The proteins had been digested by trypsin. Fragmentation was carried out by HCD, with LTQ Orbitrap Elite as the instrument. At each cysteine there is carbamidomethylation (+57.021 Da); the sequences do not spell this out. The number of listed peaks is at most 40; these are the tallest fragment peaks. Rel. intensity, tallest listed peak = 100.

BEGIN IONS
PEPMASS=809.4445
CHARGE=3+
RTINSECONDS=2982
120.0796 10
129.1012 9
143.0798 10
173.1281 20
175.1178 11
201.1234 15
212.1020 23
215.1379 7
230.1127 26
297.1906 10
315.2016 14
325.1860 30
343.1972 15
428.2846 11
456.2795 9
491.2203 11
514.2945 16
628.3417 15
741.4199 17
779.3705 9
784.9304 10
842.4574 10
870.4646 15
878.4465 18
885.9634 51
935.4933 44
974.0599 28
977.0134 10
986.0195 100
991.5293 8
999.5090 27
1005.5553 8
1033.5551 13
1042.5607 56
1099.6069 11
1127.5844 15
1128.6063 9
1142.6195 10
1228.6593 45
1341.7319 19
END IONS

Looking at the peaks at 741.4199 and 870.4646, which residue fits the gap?
Taking the difference yields 129.0447, in agreement with glutamate (E), residue mass 129.0426.

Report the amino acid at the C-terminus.
Arginine (R).

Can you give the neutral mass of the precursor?
2425.312 Da, where the mass equals 3 times (m/z − 1.00728).

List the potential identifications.
AASLLTVSDNLITKEELNPLER (0.99)

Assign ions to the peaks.
b2 = 143.0798, int SL-CO = 173.1281, y1 = 175.1178, int SL = 201.1234, b3-H2O = 212.1020, int LT = 215.1379, b3 = 230.1127, a4 = 315.2016, b4-H2O = 325.1860, b4 = 343.1972, a5 = 428.2846, b5 = 456.2795, y4 = 514.2945, y5 = 628.3417, y6 = 741.4199, y13++ = 784.9304, y14++ = 842.4574, y7 = 870.4646, y15++ = 885.9634, y16++ = 935.4933, y17-H2O++ = 977.0134, y17++ = 986.0195, y8 = 999.5090, y18-H2O++ = 1033.5551, y18++ = 1042.5607, y9 = 1127.5844, y20++ = 1142.6195, y10 = 1228.6593, y11 = 1341.7319

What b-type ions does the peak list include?
b2, b3, b4 and b5.

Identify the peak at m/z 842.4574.
m/z 842.4574: y14++, the last 14 residues (DNLITKEELNPLER), charge 2+.